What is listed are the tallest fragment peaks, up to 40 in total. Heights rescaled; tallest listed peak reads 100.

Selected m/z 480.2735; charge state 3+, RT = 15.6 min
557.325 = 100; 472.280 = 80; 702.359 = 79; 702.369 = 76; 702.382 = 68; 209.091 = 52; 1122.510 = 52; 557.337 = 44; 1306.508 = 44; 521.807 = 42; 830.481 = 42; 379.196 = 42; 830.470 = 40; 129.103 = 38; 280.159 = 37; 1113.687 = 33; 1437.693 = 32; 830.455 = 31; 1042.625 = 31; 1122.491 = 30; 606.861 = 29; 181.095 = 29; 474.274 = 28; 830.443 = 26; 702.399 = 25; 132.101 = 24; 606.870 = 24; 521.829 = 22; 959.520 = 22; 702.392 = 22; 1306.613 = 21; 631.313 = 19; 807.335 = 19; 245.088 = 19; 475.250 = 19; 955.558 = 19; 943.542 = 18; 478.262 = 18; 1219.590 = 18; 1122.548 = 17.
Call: EPVAVLKANRVWG (secure)
Modifications: none | Formula: C66H107N19O17 | Calculated monoisotopic mass: 1437.8092 Da | Bond coverage: 6 of 12 | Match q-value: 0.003 | Source protein: Beta-hexosaminidase subunit beta (HEXB, P07686) | Position in protein: 155-167 | Order not shown by the fragments: E1-P2, A8-G13
Marked peaks:
209.091: b2-H2O
379.196: b4-H2O
472.280: y8^2+
474.274: prec-H2O^3+
478.262: b5-H2O
521.807: y9^2+
557.325: y10^2+
606.861: y11^2+
702.369: y6
830.470: y7
943.542: y8
1042.625: y9

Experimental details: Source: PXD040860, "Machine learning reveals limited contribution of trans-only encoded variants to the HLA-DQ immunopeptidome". The sample was prepared from Homo sapiens. Sample conditions: run type: fraction series; strain: IHW09004; material: HLA-homozygous B lymphoblastoid cells; medium: RPMI with 15% fetal bovine serum and sodium pyruvate; extract: HLA-DQ-bound peptides (SPVL3 antibody affinity eluate); fraction: RP-HPLC fraction 21. No protease step here; the peptides were measured undigested. MS used: TripleTOF 5600.